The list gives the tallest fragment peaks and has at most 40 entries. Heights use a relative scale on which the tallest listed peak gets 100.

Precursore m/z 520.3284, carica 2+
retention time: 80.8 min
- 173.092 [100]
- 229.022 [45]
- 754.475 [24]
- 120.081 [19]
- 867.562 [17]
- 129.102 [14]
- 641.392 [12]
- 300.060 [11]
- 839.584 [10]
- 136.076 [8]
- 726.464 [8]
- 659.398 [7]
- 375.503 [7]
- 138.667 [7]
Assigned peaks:
173.092  y2
641.392  b7
754.475  b8
867.562  b9
Hits:
- KAAGISLLIPG (confidence 0.90)
Chemical formula: C48H86N12O13
Calculated monoisotopic mass: 1038.6437 Da
Mass error: -1.4 ppm
Explained intensity: 53%
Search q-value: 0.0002
Precursor neutral mass: 1038.642 Da
Residues the ladder does not order: K1-L7, P10-G11

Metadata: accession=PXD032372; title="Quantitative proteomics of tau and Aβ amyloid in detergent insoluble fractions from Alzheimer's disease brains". Biological source: Homo sapiens. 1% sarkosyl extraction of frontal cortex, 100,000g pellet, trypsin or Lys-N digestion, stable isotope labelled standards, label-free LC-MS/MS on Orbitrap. Recorded for this sample: material: frontal cortex; clinical group: Alzheimer's disease. Digested with Lys-N. Peptides were fragmented with HCD and the spectra were recorded on Orbitrap Eclipse.